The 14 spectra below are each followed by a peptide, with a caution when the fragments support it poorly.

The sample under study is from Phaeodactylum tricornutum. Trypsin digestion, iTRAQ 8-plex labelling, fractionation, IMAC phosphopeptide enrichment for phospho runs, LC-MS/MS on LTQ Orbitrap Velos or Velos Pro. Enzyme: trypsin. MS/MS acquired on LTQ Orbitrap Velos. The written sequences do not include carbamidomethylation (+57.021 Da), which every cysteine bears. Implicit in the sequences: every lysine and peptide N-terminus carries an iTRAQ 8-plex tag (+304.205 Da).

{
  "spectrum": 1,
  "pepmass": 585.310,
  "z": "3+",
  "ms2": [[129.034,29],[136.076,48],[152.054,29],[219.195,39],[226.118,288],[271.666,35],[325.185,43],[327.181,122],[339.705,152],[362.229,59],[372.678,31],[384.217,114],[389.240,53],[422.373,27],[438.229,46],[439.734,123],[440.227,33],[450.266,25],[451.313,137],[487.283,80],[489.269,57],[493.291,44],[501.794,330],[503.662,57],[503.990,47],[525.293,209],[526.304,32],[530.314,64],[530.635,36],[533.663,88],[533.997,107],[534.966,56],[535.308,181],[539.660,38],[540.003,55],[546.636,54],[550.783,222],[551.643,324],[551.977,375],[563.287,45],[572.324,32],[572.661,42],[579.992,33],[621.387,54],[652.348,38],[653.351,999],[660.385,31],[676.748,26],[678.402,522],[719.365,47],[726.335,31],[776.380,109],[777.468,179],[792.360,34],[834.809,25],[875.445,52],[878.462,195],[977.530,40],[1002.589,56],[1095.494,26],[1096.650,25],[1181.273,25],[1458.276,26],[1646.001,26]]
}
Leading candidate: GYQPQVGS(+79.97)TK at M+1 - low; or GYQPQVGST(+79.97)K at M+1 - very low
The peaks do not settle the modification site.
What each peak is, assuming the first:
136.076  imm(Y)
226.118  QP internal
325.185  PQV internal
339.705  y4-H3PO4^2
362.229  b1
389.240  y5-H3PO4^2
438.229  y5^2
451.313  y1
501.794  y7-H3PO4^2
525.293  b2
550.783  y7^2
621.387  y3-H3PO4
653.351  b3
678.402  y4-H3PO4
719.365  y3
776.380  y4
777.468  y5-H3PO4
875.445  y5
878.462  b5
977.530  b6
1002.589  y7-H3PO4

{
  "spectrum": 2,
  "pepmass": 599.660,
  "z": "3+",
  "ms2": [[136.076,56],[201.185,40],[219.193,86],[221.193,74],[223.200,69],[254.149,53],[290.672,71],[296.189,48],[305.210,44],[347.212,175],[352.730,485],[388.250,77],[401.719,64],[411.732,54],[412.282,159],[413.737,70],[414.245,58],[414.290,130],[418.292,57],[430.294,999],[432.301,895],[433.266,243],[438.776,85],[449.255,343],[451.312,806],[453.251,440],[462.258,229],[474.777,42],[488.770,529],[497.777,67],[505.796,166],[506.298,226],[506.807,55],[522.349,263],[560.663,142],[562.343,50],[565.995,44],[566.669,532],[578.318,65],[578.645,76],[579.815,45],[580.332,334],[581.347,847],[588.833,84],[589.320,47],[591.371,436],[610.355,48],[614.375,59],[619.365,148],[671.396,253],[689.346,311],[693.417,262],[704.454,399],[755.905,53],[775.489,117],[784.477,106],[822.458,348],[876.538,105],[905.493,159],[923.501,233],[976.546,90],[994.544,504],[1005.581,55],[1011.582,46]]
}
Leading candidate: QFLETALS(+79.97)AK at M+1 - very high
Modified residues: phosphorylation on S8
Molecular formula: C64[13C]14H131N18[15N]2O25P
Intensity explained: 45%
What each peak is:
296.189  y3-H3PO4^2
305.210  cleaved tag
352.730  y4-H3PO4^2
388.250  y5-H3PO4^2
401.719  y4^2
433.266  b1
438.776  y6-H3PO4^2
451.312  y1
522.349  y2
566.669  precursor-H3PO4^3
580.332  b2
591.371  y3-H3PO4
689.346  y3
693.417  b3
704.454  y4-H3PO4
775.489  y5-H3PO4
822.458  b4
876.538  y6-H3PO4
905.493  b5-H2O
923.501  b5
994.544  b6
1005.581  y7-H3PO4

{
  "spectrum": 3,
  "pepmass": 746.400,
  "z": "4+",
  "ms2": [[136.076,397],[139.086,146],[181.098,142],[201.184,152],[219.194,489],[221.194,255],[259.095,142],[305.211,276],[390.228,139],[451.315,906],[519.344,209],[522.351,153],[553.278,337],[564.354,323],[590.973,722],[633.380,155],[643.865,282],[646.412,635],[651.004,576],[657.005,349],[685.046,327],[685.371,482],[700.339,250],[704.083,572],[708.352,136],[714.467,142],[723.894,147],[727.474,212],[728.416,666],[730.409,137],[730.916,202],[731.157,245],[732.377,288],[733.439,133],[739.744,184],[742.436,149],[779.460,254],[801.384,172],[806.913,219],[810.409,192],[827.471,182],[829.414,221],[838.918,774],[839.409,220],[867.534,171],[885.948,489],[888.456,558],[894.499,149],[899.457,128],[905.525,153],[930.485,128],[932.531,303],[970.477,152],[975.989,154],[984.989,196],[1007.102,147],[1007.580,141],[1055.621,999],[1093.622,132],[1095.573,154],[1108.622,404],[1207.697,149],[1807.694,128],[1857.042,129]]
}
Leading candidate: TLPYLTN(+0.98)VVGEGM(+15.99)PSHGNPFVK - moderate
What each peak is:
136.076  imm(Y)
305.211  cleaved tag
451.315  y1
519.344  b2
643.865  y9^2
779.460  b4
810.409  y12^2
838.918  y13^2
888.456  y14^2
1108.622  b7
1207.697  b8

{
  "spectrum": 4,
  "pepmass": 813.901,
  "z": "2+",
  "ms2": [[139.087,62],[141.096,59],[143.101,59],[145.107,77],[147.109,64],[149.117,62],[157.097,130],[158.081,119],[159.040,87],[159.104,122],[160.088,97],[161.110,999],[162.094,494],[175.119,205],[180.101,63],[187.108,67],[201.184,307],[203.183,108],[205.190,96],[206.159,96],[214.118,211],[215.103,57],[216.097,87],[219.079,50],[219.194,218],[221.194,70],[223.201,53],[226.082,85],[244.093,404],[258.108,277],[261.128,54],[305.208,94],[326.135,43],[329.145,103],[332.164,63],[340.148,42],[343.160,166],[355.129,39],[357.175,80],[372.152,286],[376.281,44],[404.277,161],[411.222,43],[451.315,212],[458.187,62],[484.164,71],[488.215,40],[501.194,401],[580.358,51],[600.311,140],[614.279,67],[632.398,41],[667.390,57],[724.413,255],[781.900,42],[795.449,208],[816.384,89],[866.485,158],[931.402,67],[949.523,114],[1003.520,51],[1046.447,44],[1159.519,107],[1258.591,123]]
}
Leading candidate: not identified

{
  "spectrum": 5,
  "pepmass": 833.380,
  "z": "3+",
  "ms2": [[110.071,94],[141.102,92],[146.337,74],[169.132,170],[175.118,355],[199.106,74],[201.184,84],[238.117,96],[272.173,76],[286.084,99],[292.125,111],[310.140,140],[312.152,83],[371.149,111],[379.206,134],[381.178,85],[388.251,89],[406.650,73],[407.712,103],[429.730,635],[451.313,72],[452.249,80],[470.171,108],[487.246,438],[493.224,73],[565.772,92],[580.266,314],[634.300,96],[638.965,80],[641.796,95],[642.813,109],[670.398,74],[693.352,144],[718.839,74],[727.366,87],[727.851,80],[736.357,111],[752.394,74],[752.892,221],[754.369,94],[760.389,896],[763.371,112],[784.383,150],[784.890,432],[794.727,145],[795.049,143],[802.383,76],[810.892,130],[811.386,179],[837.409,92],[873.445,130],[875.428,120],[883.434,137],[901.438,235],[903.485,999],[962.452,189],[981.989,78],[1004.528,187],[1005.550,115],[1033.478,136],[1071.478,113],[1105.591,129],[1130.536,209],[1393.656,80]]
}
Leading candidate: M(+15.99)TNSFPTTS(+79.97)PASDPTTTANR at M+1 - moderate; or M(+15.99)TNSFPTT(+79.97)SPASDPTTTANR at M+1 - very low; or M(+15.99)TNSFPT(+79.97)TSPASDPTTTANR at M+1 - very low
The peaks do not settle the modification site.
What each peak is, assuming the first:
175.118  y1
452.249  b1
565.772  y11^2
736.357  b4-H2O
754.369  b4
760.389  y7
873.445  a5
875.428  y8
883.434  b5-H2O
901.438  b5
962.452  y9
1033.478  y10
1130.536  y11

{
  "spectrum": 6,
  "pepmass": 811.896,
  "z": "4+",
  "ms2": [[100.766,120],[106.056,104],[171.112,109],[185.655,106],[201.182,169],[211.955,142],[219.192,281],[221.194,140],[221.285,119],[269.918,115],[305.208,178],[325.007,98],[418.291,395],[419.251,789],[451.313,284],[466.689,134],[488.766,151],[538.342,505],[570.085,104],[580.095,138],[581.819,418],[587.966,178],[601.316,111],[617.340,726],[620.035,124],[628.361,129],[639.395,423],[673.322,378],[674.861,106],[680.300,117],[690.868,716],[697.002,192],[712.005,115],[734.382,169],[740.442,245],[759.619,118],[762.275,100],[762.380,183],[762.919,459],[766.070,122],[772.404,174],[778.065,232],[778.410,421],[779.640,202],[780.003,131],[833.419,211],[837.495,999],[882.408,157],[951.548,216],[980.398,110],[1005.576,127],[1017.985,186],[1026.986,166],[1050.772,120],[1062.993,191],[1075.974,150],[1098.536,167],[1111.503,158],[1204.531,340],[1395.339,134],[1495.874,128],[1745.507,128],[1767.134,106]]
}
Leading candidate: ASREDLSVAFSS(+79.97)ENGTDAANPTTSK at M+1 - moderate; or ASREDLSVAFS(+79.97)SENGTDAANPTTSK at M+1 - very low; or ASREDLSVAFSS(+79.97)ENGTDAAN(+0.98)PTTSK - very low
What each peak is, assuming the first:
171.112  VA internal
419.251  y5^2
451.313  y1
488.766  b6^2
538.342  y2
581.819  b8^2
617.340  b9^2
639.395  y3
674.861  y11-H2O^2
690.868  b10^2
734.382  b11^2
740.442  y4
833.419  b13-H3PO4^2
837.495  y5
882.408  b13^2
951.548  y6
1026.986  b17-H3PO4^2
1075.974  b17^2
1111.503  b18^2

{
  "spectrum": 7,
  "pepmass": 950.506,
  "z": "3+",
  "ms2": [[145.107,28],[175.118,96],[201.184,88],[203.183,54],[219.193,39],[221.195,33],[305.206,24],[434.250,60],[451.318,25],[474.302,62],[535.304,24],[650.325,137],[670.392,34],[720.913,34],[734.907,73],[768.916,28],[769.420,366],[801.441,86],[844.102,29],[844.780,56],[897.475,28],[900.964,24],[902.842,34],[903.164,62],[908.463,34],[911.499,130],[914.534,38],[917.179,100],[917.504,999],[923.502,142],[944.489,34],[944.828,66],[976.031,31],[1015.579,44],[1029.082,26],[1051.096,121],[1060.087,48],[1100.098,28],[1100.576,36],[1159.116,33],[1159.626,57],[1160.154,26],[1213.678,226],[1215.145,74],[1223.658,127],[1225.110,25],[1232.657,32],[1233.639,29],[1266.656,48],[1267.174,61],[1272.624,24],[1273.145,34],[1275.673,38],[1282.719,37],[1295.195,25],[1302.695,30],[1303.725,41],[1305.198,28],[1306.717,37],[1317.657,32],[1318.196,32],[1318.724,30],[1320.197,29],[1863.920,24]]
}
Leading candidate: ETDTRKES(+79.97)PTTLPTESVLR at M+1 - very high
Modified residues: phosphorylation on S8
Molecular formula: C104[13C]14H203N32[15N]2O44P
Intensity explained: 59%
What each peak is:
175.118  y1
434.250  b1
474.302  y4
535.304  b2
650.325  b3
670.392  b6^2
734.907  b7^2
769.420  b8-H3PO4^2
801.441  y7
908.463  b10-H2O^2
914.534  y8
917.504  precursor-H3PO4^3
944.489  precursor-NH3^3
944.828  precursor-NH3^3 iso1
1015.579  y9
1051.096  y16-H3PO4^2
1100.098  y16^2
1159.116  y18-H3PO4^2
1159.626  y18-H3PO4^2 iso1
1213.678  y11
1272.624  b17-NH3^2
1282.719  y12-H3PO4

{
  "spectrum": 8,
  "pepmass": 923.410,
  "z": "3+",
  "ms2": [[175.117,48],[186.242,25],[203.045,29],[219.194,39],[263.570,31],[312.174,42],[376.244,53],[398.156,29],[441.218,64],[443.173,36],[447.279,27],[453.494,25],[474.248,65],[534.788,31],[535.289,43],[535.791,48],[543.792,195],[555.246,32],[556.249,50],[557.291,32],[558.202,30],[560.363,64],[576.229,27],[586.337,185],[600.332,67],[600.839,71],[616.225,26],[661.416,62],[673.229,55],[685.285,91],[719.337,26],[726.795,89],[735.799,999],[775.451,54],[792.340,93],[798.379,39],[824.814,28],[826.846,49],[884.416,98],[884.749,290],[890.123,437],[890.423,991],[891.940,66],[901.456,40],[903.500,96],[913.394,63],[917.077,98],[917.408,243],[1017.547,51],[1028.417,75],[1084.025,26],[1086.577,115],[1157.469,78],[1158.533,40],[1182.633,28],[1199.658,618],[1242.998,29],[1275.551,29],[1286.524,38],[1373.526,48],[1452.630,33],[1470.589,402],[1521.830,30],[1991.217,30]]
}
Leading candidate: AALTNQNS(+79.97)LPSEEDDIEDEHR at M+1 - very high
Modified residues: phosphorylation on S8
Molecular formula: C103[13C]7H176N32[15N]O48P
Intensity explained: 69%
What each peak is:
175.117  y1
312.174  y2
376.244  b1
441.218  y3
443.173  PSEE internal
447.279  b2
556.249  y4
558.202  PSEED internal
560.363  b3
661.416  b4
673.229  PSEEDD internal
685.285  y5
726.795  y12-H2O^2
735.799  y12^2
775.451  b5
792.340  y13^2
798.379  y6
826.846  y14-H3PO4^2
890.423  precursor-H3PO4^3
903.500  b6
913.394  y7
917.077  precursor-H2O^3
917.408  precursor-NH3^3
1017.547  b7
1028.417  y8
1086.577  b8-H3PO4
1157.469  y9
1199.658  b9-H3PO4
1286.524  y10
1373.526  y11
1470.589  y12

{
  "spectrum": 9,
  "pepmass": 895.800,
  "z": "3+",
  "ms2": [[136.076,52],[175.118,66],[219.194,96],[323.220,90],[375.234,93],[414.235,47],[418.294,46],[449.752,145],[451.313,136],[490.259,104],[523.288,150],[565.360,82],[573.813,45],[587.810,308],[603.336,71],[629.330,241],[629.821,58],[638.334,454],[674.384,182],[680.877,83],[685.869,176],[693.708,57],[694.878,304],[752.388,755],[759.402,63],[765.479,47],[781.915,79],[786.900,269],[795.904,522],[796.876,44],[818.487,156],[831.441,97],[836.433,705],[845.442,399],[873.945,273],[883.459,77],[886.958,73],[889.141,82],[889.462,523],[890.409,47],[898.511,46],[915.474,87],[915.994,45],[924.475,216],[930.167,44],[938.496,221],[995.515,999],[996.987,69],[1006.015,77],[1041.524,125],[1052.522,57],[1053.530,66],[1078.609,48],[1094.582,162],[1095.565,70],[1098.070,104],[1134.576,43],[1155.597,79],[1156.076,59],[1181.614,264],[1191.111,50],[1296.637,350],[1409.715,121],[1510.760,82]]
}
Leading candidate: ITNHGAFETLDSVGTYAIDSIR at M+1 - very high
Modified residues: only the fixed ones
Molecular formula: C111[13C]7H186N31[15N]O39
Intensity explained: 83%
What each peak is:
136.076  imm(Y)
175.118  y1
375.234  y3
414.235  b5^2
418.294  b1
449.752  b6^2
490.259  y4
523.288  b7^2
587.810  b8^2
603.336  y5
629.330  b9-H2O^2
629.821  b9-NH3^2
638.334  b9^2
674.384  y6
685.869  b10-H2O^2
694.878  b10^2
752.388  b11^2
786.900  b12-H2O^2
795.904  b12^2
836.433  b13-H2O^2
845.442  b13^2
873.945  b14^2
889.462  precursor-H2O^3
898.511  b6
915.474  b15-H2O^2
924.475  b15^2
938.496  y8
995.515  y9
996.987  b16-H2O^2
1006.015  b16^2
1041.524  b17^2
1094.582  y10
1098.070  b18^2
1155.597  b19^2
1181.614  y11
1296.637  y12
1409.715  y13
1510.760  y14

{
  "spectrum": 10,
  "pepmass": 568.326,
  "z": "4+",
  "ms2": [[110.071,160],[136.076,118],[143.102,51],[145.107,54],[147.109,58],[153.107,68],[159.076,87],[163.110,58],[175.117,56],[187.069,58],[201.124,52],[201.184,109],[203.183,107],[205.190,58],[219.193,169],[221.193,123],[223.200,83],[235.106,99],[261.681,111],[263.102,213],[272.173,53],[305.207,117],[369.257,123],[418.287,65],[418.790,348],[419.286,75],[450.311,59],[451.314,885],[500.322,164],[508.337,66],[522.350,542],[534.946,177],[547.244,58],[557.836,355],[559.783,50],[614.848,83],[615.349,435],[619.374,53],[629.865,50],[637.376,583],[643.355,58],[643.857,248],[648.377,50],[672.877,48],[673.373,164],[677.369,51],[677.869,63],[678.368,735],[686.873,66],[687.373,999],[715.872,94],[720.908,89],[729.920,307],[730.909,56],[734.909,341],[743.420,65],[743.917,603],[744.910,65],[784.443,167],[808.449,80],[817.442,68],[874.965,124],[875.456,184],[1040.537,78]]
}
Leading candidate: KVYDN(+0.98)GSLFDAK - very high
Modified residues: deamidation on N5
Molecular formula: C82[13C]21H164N23[15N]3O30
Intensity explained: 69%
What each peak is:
136.076  imm(Y)
159.076  DA-CO internal
187.069  DA internal
235.106  FD-CO internal
261.681  y2^2
263.102  FD internal
305.207  cleaved tag
369.257  b1^2
418.790  b2^2
451.314  y1
500.322  b3^2
522.350  y2
557.836  b4^2
615.349  b5^2
637.376  y3
643.857  b6^2
678.368  b7-H2O^2
687.373  b7^2
734.909  b8-H2O^2
743.917  b8^2
784.443  y4
808.449  b9-H2O^2
817.442  b9^2
874.965  b10^2

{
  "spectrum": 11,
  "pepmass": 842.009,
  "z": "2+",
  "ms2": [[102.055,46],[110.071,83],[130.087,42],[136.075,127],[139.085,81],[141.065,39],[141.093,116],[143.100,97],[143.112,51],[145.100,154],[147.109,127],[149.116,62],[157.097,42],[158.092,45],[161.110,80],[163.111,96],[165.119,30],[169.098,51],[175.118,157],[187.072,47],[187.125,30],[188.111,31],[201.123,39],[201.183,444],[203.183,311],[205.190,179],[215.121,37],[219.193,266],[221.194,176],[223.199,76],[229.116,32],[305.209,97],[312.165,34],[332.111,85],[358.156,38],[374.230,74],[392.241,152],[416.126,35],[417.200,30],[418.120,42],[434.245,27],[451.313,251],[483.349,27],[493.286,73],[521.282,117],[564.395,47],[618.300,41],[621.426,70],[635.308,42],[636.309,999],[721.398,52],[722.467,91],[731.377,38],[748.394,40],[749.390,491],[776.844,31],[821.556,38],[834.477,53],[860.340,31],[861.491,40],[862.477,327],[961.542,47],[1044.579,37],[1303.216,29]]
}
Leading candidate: SQ(+0.98)DILVTGIK - very high
Modified residues: deamidation on Q2
Molecular formula: C61[13C]14H131N17[15N]2O23
Intensity explained: 45%
What each peak is:
201.123  VT internal
229.116  DI internal
305.209  cleaved tag
358.156  Q(+0.98)DI internal
392.241  b1
451.313  y1
493.286  a2
521.282  b2
564.395  y2
618.300  b3-H2O
621.426  y3
636.309  b3
721.398  a4
722.467  y4
731.377  b4-H2O
749.390  b4
834.477  a5
862.477  b5
961.542  b6
1044.579  b7-H2O

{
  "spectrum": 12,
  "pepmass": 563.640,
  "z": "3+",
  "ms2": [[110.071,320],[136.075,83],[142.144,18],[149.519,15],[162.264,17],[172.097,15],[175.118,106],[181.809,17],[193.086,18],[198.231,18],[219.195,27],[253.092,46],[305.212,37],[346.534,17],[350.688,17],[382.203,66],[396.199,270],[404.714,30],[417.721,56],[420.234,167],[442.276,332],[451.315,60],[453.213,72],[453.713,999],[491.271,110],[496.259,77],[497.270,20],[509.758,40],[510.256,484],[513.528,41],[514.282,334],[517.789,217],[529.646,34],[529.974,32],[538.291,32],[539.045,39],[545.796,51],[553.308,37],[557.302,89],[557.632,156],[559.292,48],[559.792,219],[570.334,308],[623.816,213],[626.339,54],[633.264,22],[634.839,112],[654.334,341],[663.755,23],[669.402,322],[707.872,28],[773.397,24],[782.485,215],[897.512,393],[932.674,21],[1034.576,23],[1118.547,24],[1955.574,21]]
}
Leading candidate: DAYHDLVQPAVR at M+1 - very high
Modified residues: only the fixed ones
Molecular formula: C68[13C]7H118N21[15N]O22
Intensity explained: 81%
What each peak is:
110.071  imm(H)
136.075  imm(Y)
175.118  y1
253.092  HD internal
305.212  cleaved tag
396.199  b4^2
420.234  b1
442.276  y4
453.713  b5^2
491.271  b2
510.256  b6^2
517.789  y9^2
553.308  y5-NH3
557.302  precursor-H2O^3
557.632  precursor-NH3^3
559.792  b7^2
570.334  y5
623.816  b8^2
626.339  a3
634.839  y11^2
654.334  b3
669.402  y6
707.872  b10^2
782.485  y7
897.512  y8
1034.576  y9

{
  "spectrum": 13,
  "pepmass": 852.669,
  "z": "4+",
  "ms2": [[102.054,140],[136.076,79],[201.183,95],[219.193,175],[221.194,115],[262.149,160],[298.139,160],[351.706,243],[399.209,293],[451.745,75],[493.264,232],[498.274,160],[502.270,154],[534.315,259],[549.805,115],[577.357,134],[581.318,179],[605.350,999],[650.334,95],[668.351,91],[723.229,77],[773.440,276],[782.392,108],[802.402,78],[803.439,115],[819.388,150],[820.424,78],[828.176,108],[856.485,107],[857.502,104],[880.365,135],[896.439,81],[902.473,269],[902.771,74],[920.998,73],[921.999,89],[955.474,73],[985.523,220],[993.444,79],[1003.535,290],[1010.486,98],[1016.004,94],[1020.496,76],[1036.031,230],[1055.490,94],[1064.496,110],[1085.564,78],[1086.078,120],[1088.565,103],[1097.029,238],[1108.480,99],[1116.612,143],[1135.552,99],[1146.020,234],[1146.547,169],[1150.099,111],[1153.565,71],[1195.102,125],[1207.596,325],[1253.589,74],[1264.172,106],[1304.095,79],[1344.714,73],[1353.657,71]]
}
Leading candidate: TAGAPAETIYKEDDVEDLNST(+79.97)VHSR at M+1 - moderate; or TAGAPAETIYKEDDVEDLNS(+79.97)TVHSR at M+1 - very low
The peaks do not settle the modification site.
What each peak is, assuming the first:
102.054  imm(E)
136.076  imm(Y)
262.149  y2
298.139  PAE internal
399.209  y3
498.274  y4
534.315  b3
577.357  a4
581.318  y5-H3PO4
605.350  b4
668.351  y6-H3PO4
773.440  b6
782.392  y7-H3PO4
856.485  b11^2
880.365  y7
902.473  b7
920.998  b12^2
985.523  b8-H2O
993.444  y8
1003.535  b8
1010.486  y9-H3PO4
1036.031  b14^2
1055.490  y15-H2O^2
1064.496  y15^2
1085.564  b15^2
1097.029  y16-H3PO4^2
1108.480  y9
1116.612  b9
1146.020  y16^2
1150.099  b16^2
1153.565  y17-H3PO4^2
1207.596  b17^2
1264.172  b18^2
1353.657  y12-H3PO4

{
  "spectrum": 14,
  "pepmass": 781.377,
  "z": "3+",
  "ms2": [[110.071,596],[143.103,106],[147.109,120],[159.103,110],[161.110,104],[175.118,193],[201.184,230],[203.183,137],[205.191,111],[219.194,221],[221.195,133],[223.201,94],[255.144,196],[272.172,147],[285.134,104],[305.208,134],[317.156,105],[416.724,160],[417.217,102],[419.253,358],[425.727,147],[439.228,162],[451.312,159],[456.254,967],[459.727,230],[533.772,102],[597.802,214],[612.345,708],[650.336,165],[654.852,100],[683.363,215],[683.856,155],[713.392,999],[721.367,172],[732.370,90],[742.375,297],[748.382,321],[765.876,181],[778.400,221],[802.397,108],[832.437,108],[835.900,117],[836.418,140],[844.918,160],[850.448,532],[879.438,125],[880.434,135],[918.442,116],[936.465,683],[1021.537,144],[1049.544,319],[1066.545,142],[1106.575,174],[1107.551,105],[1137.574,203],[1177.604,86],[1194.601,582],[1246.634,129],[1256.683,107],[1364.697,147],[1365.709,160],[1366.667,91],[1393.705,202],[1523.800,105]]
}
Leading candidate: NSGSAGTGLGAS(+79.97)FHTGVPSPR at M+1 - very high
Modified residues: phosphorylation on S12
Molecular formula: C89[13C]7H154N30[15N]O35P
Intensity explained: 73%
What each peak is:
110.071  imm(H)
175.118  y1
255.144  y2-NH3
272.172  y2
285.134  FH internal
416.724  y8-H2O^2
417.217  y8-NH3^2
419.253  b1
425.727  y8^2
439.228  y4-NH3
456.254  y4
533.772  y10-H3PO4^2
597.802  y12-H3PO4^2
612.345  y6
650.336  b4
713.392  y7
721.367  b5
748.382  precursor-H3PO4^3
765.876  b14-H3PO4^2
778.400  b6
832.437  y8-H2O
844.918  b16-H3PO4^2
850.448  y8
879.438  b7
880.434  b7 iso1
918.442  b8-H2O
936.465  b8
1049.544  b9
1066.545  y10-H3PO4
1106.575  b10
1137.574  y11-H3PO4
1177.604  b11
1194.601  y12-H3PO4
1246.634  b12-H3PO4
1364.697  y14-H3PO4
1365.709  y14-H3PO4 iso1
1393.705  b13-H3PO4